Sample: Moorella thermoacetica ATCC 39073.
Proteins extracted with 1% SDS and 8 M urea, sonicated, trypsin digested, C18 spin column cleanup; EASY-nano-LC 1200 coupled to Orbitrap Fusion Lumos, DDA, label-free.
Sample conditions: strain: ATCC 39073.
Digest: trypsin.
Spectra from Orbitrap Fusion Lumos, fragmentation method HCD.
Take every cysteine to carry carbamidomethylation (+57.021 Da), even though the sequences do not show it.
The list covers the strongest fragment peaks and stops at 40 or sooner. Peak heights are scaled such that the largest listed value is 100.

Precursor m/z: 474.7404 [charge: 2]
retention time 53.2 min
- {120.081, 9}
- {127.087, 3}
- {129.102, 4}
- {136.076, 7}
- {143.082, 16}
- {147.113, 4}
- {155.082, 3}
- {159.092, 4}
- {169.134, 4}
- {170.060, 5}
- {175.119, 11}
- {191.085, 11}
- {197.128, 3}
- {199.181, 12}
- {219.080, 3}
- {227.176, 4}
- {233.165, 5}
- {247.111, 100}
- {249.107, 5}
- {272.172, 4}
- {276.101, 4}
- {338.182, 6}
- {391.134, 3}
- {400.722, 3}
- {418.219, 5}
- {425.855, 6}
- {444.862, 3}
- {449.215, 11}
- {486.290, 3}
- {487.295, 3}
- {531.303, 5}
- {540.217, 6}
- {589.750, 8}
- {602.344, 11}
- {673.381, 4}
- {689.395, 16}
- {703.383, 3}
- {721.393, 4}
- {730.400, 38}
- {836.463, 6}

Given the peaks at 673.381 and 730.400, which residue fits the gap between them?
The two peaks differ by 57.019; this matches glycine (G), residue mass 57.021.

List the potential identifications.
SMGAAIWGR
Reliability: 99%

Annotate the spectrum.
159.092 imm(W)
175.119 y1
191.085 a2
219.080 b2
276.101 b3
418.219 y3
531.303 y4
602.344 y5
673.381 y6
730.400 y7

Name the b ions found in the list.
b2 and b3.